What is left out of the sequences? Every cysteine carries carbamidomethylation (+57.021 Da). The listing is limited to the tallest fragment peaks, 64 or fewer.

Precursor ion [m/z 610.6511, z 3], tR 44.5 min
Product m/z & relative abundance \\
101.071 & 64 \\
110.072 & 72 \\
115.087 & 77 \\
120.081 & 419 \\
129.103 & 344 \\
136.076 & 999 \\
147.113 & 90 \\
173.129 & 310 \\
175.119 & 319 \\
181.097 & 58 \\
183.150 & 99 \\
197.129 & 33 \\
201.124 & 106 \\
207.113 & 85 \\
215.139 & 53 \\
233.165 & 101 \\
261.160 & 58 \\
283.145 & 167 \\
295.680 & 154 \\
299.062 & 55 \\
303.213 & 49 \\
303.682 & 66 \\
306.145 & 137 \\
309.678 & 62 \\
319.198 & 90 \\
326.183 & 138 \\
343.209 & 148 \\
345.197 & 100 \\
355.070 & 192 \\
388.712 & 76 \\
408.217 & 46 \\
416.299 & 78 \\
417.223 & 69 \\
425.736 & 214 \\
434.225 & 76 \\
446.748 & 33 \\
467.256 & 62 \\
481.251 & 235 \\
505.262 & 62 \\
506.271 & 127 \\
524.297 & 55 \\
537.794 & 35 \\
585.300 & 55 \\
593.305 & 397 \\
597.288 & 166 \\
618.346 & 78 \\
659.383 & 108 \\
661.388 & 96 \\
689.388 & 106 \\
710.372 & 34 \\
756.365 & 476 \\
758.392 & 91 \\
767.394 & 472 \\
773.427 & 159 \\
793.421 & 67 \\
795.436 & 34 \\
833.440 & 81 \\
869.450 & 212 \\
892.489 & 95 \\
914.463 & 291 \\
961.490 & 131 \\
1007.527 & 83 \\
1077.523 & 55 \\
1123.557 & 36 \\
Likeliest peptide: HRGPGLASGQLYSYPAR
Match probability: 0.99
Modified residues: none
Molecular formula: C81H124N26O23
Theoretical neutral mass: 1828.9333 Da
Error: -1.0 ppm
Bond coverage: 11 of 16
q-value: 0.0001
Protein match: Zinc finger protein ubi-d4 (DPF2, Q92785)
Species: Homo sapiens
Neutral mass: 1828.931 Da
Order not fixed by the main ion series: H1-G5, P15-A16
Assigned peaks:
y1: 175.119
y3: 343.209
y4: 506.271
y5: 593.305
y6: 756.365
y7: 869.450
b5: 505.262
b6: 618.346
b6^2: 309.678
b7: 689.388
b7^2: 345.197
b8^2: 388.712
b9: 833.440
b9^2: 417.223
b10: 961.490
b10^2: 481.251
b11^2: 537.794
y3-NH3: 326.183
y10-H2O: 1123.557
b9-H2O^2: 408.217
a7: 661.388
immonium Q: 101.071
immonium H: 110.072
immonium Y: 136.076
Another precursor seems to contribute: AAYFGIYDTAK (2+), giving y1 147.113, b3 306.145, y3 319.198, y4 434.225, y5 597.288, y6 710.372, y7 767.394, y8 914.463, y9 1077.523

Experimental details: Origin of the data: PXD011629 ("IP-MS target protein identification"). Experimental condition: material: SDS-PAGE gel band of immunoprecipitate; treatment: immunoprecipitation with monoclonal antibody; extract: antibody pull-down, in-gel digest. Enzyme: trypsin. Frag. method: HCD.